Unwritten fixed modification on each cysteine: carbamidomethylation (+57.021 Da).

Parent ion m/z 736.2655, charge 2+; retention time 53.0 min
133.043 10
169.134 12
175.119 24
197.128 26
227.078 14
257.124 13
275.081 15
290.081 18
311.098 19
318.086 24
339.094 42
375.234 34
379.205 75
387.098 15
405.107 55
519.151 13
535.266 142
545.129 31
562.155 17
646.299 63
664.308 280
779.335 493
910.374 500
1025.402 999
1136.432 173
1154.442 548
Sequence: [Carbamyl]-NCEDMDECSIR
Probability: 0.85
Could also be: something unlisted - 0.15
Modified residues: carbamylation on the N-terminus
Mass error: -0.6 ppm
Explained intensity: 94%
Species: Homo sapiens
Observed mass: 1470.516 Da
Peak labels:
* 133.043 = C(cam) immonium
* 175.119 = y(1)
* 290.081 = internal CE
* 318.086 = b(2)
* 375.234 = y(3)
* 387.098 = internal CED-H2O
* 405.107 = internal CED
* 535.266 = y(4)
* 545.129 = b(4)-NH3
* 562.155 = b(4)
* 646.299 = y(5)-H2O
* 664.308 = y(5)
* 779.335 = y(6)
* 910.374 = y(7)
* 1025.402 = y(8)
* 1136.432 = y(9)-H2O
* 1154.442 = y(9)

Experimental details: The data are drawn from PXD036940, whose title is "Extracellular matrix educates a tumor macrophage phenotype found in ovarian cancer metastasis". The sample is from Homo sapiens. The sample: clinical group: ovarian cancer metastasis; extract: ECM enrichment, urea solubilization, trypsin digest. The protein sample was treated with trypsin for digestion. The instrument used was Q Exactive.